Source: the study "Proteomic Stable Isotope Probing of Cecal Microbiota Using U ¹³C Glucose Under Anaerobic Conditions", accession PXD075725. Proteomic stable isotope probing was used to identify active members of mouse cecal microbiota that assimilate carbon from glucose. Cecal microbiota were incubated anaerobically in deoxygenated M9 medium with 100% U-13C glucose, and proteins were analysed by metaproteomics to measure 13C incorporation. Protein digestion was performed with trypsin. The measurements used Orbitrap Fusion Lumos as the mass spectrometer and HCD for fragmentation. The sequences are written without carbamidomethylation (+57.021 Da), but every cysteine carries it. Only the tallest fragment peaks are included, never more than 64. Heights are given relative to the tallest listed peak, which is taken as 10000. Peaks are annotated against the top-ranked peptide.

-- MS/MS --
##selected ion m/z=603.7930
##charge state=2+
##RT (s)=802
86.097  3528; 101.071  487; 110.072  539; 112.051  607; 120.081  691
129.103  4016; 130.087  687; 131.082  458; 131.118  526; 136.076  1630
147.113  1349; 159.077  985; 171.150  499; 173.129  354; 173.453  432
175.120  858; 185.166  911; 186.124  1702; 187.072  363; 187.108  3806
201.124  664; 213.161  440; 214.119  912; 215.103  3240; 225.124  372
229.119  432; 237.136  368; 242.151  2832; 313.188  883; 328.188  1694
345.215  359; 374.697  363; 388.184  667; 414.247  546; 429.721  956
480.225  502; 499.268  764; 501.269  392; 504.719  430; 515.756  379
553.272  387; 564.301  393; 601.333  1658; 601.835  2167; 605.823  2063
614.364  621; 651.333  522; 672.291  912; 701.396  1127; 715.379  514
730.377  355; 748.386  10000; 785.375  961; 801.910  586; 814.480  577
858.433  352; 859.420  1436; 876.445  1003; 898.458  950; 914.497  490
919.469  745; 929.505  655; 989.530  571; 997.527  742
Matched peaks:
ion	m/z
y(1)	147.113
y(5)	715.379
y(7)	919.469
y(9)++	553.272
b(2)	159.077
y(1)-H2O	129.103
y(1)-NH3	130.087
y(8)-H2O++	515.756
a(2)	131.082
immonium F	120.081
immonium Y	136.076
Candidates:
1) TGEGFYNYKK, probable
Elemental formula: C56H79N13O17
Calculated monoisotopic mass: 1205.5717 Da
Intensity explained: 17%
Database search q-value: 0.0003
Neutral mass: 1205.571 Da
Residues whose order the peaks leave open: G4-F5, Y6-K9